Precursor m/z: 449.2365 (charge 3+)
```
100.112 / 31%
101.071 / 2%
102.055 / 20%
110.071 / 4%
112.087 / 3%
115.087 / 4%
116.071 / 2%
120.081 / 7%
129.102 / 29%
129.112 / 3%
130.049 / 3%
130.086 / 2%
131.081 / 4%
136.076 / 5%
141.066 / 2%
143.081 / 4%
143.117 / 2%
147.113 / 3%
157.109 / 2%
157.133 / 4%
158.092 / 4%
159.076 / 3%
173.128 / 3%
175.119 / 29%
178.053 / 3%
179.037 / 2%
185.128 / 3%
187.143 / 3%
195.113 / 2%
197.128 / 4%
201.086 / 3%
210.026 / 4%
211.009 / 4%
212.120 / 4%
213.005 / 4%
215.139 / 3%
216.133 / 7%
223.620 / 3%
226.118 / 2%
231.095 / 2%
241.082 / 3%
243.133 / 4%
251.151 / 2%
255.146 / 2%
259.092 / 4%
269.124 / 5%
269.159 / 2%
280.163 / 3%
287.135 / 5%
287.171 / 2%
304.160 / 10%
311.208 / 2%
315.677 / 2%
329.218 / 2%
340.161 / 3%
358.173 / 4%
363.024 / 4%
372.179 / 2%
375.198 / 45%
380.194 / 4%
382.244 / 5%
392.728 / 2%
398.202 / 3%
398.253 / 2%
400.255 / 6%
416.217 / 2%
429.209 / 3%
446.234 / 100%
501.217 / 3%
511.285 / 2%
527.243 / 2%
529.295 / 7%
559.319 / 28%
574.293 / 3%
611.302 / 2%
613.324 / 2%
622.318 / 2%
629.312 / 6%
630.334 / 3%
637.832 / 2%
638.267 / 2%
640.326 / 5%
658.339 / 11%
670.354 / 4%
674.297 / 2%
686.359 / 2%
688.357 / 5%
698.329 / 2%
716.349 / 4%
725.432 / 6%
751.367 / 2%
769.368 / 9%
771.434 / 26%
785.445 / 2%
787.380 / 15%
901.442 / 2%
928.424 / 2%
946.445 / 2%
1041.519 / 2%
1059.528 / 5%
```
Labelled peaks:
* 102.055 = immonium E
* 112.087 = immonium R-NH3
* 115.087 = int. AA-CO
* 129.112 = immonium R
* 131.081 = a2
* 141.066 = b2-H2O
* 143.081 = int. AA
* 157.109 = y1-H2O
* 157.133 = int. LA-CO
* 158.092 = y1-NH3
* 159.076 = b2
* 175.119 = y1
* 185.128 = int. LA
* 201.086 = int. AE
* 215.139 = int. LE-CO
* 216.133 = int. SK
* 223.620 = y4(2+)
* 231.095 = int. EE-CO
* 241.082 = int. EE-H2O
* 243.133 = int. LE
* 259.092 = int. EE
* 269.159 = b3-H2O
* 280.163 = y5(2+)
* 287.135 = y2-NH3
* 287.171 = b3
* 304.160 = y2
* 311.208 = int. SKL-H2O
* 329.218 = int. SKL
* 358.173 = y3-NH3
* 372.179 = int. LEE
* 375.198 = y3
* 382.244 = b4-H2O
* 400.255 = b4
* 429.209 = y4-NH3
* 446.234 = y4
* 501.217 = int. LEEE
* 511.285 = b5-H2O
* 529.295 = b5
* 559.319 = y5
* 629.312 = y11-NH3(2+)
* 637.832 = y11(2+)
* 640.326 = b6-H2O
* 658.339 = b6
* 670.354 = y6-H2O
* 688.357 = y6
* 769.368 = b7-H2O
* 787.380 = b7
* 946.445 = y8
* 1041.519 = y9-H2O
* 1059.528 = y9
Interpretation: ASKLEEELAAER
Est. probability: 99%
Also possible: n/a
PTMs: none; Formula: C56H96N16O22; Precursor mass error: -0.6 ppm; Share of listed intensity explained: 65%; Measured neutral mass: 1344.688 Da

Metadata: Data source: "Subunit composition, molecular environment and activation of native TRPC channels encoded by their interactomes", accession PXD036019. The study's record names Mus musculus and Rattus norvegicus. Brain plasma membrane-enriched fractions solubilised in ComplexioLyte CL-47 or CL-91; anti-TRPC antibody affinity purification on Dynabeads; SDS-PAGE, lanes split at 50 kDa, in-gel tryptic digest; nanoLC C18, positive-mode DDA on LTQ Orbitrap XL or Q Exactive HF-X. Enzyme: trypsin.